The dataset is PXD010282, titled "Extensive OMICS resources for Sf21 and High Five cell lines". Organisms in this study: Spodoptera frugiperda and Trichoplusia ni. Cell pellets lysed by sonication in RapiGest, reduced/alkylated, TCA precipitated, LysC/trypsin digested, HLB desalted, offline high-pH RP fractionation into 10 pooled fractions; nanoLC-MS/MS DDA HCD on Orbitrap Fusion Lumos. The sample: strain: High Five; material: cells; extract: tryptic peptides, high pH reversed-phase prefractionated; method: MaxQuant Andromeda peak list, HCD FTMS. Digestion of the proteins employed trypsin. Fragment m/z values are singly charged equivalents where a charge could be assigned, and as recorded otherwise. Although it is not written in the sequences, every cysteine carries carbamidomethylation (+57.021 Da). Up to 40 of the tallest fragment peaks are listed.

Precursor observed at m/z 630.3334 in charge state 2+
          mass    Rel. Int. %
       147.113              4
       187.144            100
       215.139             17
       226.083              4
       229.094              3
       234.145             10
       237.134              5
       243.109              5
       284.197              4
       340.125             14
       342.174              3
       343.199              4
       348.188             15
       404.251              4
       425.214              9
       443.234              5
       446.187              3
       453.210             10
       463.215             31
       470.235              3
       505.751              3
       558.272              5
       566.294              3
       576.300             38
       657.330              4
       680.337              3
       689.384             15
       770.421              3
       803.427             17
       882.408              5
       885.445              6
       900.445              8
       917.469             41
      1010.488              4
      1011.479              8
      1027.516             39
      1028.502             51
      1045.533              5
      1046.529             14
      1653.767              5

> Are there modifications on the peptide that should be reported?
Modifications to report: none.

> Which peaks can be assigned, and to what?
147.113 [y1] | 187.144 [a2] | 215.139 [b2] | 229.094 [internal NN] | 234.145 [y2] | 243.109 [internal QN] | 343.199 [b3] | 348.188 [y3] | 446.187 [y4-NH3] | 463.215 [y4] | 470.235 [internal IQNN] | 576.300 [y5] | 689.384 [y6] | 803.427 [y7] | 900.445 [y8-NH3] | 917.469 [y8] | 1027.516 [y9-H2O] | 1028.502 [y9-NH3] | 1045.533 [y9]

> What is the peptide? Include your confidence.
TIQNNLLDNSK (prob. 99%)